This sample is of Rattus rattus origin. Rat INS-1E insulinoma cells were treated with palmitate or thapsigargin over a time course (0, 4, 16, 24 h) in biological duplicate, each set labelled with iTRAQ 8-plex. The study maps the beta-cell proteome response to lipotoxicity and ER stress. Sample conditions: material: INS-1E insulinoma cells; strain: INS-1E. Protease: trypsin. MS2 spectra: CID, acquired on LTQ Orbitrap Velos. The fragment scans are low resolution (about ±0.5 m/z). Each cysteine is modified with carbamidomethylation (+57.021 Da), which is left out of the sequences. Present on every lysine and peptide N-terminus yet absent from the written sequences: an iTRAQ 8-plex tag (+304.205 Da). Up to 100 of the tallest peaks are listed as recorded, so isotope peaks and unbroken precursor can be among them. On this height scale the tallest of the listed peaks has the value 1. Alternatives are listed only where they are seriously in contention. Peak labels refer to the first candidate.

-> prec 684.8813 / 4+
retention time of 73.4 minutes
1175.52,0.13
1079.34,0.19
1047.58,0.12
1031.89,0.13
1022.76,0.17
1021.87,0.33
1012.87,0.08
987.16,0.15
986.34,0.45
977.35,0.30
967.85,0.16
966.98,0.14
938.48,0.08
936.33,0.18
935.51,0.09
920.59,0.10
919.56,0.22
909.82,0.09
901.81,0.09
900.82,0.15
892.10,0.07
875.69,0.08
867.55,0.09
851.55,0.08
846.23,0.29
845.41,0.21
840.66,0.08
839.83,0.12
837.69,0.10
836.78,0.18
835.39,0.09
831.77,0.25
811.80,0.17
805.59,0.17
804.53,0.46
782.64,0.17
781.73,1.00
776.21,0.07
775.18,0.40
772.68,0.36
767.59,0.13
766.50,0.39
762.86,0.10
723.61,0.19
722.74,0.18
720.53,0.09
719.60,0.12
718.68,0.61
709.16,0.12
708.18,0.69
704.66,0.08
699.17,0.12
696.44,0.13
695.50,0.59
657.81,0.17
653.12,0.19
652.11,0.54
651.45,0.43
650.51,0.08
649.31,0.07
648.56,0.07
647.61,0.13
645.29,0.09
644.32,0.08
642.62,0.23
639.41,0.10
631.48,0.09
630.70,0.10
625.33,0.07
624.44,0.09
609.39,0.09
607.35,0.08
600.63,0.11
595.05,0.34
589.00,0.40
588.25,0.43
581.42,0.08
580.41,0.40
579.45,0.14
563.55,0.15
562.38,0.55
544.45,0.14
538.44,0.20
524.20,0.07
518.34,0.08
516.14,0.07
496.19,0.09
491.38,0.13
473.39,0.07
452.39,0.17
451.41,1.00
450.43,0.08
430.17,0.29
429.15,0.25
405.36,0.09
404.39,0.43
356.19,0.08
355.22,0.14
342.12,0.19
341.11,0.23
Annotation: 451.41 -> y1 +K; 580.41 -> y2 +E; 695.50 -> y3 +D; 766.50 -> y4 +A; 867.55 -> y5 +T; 938.48 -> y6 +A; 595.05 -> y8^2 +IH; 651.45 -> y9^2 +I; 708.18 -> y10^2 +L; 781.73 -> y11^2 +F; 909.82 -> y13^2 +QQ; 1031.89 -> y15^2 +ED; 404.39 -> b1 +V; 491.38 -> b2 +S; 562.38 -> b3 +A; 804.53 -> b5 +LE; 919.56 -> b6 +D; 1047.58 -> b7 +Q; 718.68 -> b10^2 +QFL; 775.18 -> b11^2 +I; 831.77 -> b12^2 +I; 935.51 -> b14^2 +HA; 986.34 -> b15^2 +T; 1021.87 -> b16^2 +A; 473.39 -> b2-H2O; 544.45 -> b3-H2O; 1012.87 -> b16-H2O^2; 1079.34 -> b17^2 or y16-H2O^2; 405.36 -> b1+i; 452.39 -> y1+i; 563.55 -> b3+i; 581.42 -> y2+i; 696.44 -> y3+i; 767.59 -> y4+i; 805.59 -> b5+i
Candidate: VSALEDQQFLIIHATADEK (prob. 99%)
Modifications: only the fixed ones
Chemical formula: C108[13C]14H198N30[15N]2O38
Calculated monoisotopic mass: 2735.4955 Da
Matched intensity: 52%
Cleavages seen: 18 of 18
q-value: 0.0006
From protein: A-type potassium channel modulatory protein DPP6 (Dpp6, P46101)
Residues whose order the peaks leave open: none